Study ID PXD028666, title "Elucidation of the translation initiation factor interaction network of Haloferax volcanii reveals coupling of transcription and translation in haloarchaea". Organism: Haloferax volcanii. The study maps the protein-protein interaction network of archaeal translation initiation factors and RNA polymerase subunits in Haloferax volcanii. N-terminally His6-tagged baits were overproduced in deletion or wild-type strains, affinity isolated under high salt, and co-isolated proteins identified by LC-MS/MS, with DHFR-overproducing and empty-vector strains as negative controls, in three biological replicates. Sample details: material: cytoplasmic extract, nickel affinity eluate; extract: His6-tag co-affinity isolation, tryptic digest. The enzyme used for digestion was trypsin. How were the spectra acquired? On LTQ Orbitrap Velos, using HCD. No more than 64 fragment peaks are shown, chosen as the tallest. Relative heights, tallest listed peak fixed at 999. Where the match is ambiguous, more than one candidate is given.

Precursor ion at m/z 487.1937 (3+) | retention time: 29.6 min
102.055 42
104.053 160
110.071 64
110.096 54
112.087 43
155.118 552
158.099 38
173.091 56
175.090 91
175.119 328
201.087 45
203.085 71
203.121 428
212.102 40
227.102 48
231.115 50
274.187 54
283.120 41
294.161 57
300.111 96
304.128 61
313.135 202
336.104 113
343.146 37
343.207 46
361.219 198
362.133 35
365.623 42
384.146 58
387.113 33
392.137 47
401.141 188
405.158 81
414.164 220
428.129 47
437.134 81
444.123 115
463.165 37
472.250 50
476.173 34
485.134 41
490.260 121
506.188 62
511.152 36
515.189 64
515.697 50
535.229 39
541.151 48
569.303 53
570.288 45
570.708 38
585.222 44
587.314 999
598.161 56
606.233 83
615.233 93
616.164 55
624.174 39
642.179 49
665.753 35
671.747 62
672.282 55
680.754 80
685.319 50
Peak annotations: {"y1+": 175.119, "y2+": 274.187, "y3+": 361.219, "y4+": 490.260, "y5+": 587.314, "y5++": 294.161, "y9++": 515.189, "y11++": 615.233, "y12++": 680.754, "b2+": 231.115, "y3-H2O+": 343.207, "y4-H2O+": 472.250, "y5-H2O+": 569.303, "y5-NH3+": 570.288, "y6-NH3+": 685.319, "y8-NH3++": 463.165, "y9-H2O++": 506.188, "y10-H2O++": 570.708, "y11-H2O++": 606.233, "y12-H2O++": 671.747, "a2+": 203.121, "int(AE-CO)": 173.091, "int(MA-CO)": 175.090, "int(AE)": 201.087, "int(MA)": 203.085, "int(PE)": 227.102, "imm E": 102.055, "imm M": 104.053, "imm R-NH3": 112.087}
Peptide: VMAESDSDPESVR, carrying a calcium ion in place of two protons (+37.947 Da) at an undetermined site 0.90
Neutral mass: 1458.559 Da